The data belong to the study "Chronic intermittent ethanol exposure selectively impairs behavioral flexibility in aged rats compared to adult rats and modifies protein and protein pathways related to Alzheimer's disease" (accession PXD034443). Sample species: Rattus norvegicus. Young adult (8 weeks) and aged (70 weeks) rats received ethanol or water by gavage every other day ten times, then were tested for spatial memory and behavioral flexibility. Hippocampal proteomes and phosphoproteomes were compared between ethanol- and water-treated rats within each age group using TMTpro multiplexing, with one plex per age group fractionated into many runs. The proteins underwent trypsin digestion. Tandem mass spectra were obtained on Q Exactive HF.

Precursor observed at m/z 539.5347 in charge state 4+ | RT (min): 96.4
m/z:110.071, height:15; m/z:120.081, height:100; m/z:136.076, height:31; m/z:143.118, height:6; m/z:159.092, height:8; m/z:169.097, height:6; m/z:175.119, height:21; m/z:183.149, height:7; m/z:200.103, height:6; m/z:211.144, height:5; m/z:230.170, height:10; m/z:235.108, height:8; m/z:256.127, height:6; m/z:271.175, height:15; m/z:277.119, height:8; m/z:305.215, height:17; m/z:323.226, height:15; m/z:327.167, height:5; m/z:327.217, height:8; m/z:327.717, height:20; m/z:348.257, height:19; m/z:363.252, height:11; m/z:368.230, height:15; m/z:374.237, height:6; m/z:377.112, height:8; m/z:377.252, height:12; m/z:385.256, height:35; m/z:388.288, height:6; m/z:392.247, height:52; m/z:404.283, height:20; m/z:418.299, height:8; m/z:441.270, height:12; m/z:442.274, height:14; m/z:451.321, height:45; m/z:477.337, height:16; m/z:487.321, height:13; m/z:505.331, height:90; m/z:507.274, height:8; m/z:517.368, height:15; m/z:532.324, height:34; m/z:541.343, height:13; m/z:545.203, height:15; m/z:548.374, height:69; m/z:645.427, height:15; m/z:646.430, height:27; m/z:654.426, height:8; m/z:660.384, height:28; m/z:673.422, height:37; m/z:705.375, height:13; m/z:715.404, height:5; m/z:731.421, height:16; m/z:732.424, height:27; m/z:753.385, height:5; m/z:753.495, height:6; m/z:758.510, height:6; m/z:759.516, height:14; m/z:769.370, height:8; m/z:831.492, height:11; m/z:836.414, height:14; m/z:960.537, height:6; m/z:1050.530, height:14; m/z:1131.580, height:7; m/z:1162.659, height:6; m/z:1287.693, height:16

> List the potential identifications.
(tmtpro)-SIPAC(cam)TDFEVAQFPLR (confidence 99%)

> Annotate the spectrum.
120.08: immonium F, 505.33: b2, 392.25: b1, 673.42: b4, 385.26: y3, 532.32: y4, 660.38: y5, 175.12: y1, 305.22: whole tag, 477.34: a2, 731.42: y6, 645.43: a4, 271.18: y2-NH3, 368.23: y3-NH3, 545.20: PAC(cam)TD internal, 487.32: b2-H2O, 277.12: FE internal, 377.11: C(cam)TD internal, 183.15: IP-CO internal, 169.10: PA internal, 200.10: AQ internal, 211.14: IP internal

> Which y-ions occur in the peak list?
y1, y3, y4, y5 and y6.